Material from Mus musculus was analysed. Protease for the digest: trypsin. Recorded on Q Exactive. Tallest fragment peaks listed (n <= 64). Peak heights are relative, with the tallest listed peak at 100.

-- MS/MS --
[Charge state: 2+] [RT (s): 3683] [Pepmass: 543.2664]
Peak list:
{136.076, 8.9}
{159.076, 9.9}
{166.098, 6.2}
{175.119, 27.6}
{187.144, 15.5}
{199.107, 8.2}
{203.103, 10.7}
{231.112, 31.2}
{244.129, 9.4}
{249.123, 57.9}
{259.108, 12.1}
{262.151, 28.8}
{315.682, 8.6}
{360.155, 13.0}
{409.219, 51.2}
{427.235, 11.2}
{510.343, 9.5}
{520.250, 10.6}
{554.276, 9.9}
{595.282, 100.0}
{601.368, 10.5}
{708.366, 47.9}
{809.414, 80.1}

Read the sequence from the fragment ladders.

Neutral precursor mass: 1084.518 Da, from m/z 543.2664 at charge 2+.

The y ladder begins at 19.018 (water plus a proton) and is read from the C-terminus:
y1 175.119: +156.101 = R
y2 262.151: +87.032 = S
y3 409.219: +147.068 = F
y4 595.282: +186.063 = E(+57.02)
y5 708.366: +113.084 = L/I
y6 809.414: +101.048 = T
Beyond the last y ion, up to the whole peptide (MH+): 276.11 = possibly E + F

So far the sequence reads <276.11>TLE[+57.0215]FSR, with masses in place of the unread parts. Each L may be isoleucine.

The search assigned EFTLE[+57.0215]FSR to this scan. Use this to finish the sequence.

EF weighs 276.111, for the gap of 276.11.
Peptide mass: 1084.519 Da (calculated).

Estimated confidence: 0.90
Peak labels:
* 175.119 = y1
* 249.123 = a2
* 259.108 = b2-H2O
* 262.151 = y2
* 360.155 = b3-H2O
* 409.219 = y3
* 595.282 = y4
* 708.366 = y5
* 809.414 = y6